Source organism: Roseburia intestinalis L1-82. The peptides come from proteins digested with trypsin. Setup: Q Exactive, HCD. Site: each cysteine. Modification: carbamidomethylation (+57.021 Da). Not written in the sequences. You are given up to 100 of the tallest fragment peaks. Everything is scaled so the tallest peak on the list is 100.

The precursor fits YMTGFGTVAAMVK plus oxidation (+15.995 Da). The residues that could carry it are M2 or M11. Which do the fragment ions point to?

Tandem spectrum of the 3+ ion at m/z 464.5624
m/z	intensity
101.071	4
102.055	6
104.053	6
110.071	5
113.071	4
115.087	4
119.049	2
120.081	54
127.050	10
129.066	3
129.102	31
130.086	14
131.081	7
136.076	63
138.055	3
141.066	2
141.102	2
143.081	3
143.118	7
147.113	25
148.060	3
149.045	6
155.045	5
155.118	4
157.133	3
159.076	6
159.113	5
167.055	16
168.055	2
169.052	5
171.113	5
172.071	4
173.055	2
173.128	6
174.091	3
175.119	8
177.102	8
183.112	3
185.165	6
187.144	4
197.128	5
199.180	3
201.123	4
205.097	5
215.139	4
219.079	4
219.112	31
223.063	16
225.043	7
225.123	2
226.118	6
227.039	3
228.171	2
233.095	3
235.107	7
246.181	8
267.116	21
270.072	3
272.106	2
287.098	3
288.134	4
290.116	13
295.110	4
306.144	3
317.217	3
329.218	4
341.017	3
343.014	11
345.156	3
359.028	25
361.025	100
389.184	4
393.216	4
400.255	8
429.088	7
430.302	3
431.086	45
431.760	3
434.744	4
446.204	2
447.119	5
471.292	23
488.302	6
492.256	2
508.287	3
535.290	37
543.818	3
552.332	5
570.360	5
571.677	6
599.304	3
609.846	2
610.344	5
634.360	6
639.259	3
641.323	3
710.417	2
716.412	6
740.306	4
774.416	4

site: M11 | peptide: YMTGFGTVAAM[+15.9949]VK. The site that agrees with b(2)+ at 295.110, y(5)+ at 535.290 and y(6)+ at 634.360 is M11 and not M2.

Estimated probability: 99%
Peak labels: 136.08 Imm-Y; 120.08 Imm-F; 535.29 y(5)+; 129.10 y(1)-H2O+; 147.11 y(1)+; 471.29 y(5)-CH4SO+; 267.12 a(2)+; 130.09 y(1)-NH3+; 290.12 int. MTG; 400.26 y(4)-CH4SO+; 246.18 y(2)+; 634.36 y(6)+; 104.05 Imm-M; 570.36 y(6)-CH4SO+; 288.13 int. TGF-H2O; 329.22 y(3)-CH4SO+; 295.11 b(2)+; 393.22 y(3)+; 740.31 b(7)-H2O+; 389.18 int. VAAM[+15.9949]; 774.42 y(8)-H2O+; 306.14 int. TGF; 639.26 b(6)-H2O+; 272.11 int. MTG-H2O; 228.17 y(2)-H2O+